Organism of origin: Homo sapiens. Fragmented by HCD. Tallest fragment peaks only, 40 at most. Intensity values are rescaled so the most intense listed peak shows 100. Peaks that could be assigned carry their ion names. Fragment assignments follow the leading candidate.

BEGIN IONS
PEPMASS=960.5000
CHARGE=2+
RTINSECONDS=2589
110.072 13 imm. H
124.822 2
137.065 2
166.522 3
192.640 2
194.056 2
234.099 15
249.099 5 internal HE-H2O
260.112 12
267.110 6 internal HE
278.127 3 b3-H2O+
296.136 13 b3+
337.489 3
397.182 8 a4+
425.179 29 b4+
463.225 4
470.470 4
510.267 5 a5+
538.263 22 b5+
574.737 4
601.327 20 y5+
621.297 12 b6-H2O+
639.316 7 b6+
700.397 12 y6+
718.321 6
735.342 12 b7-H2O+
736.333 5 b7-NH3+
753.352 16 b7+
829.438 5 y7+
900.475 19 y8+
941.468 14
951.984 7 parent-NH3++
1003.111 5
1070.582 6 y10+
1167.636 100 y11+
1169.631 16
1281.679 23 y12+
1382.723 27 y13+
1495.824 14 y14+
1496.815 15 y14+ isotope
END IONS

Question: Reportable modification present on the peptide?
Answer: The answer is no.

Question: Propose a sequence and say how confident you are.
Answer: GTHELTNPGIAEVTIRPD - 0.99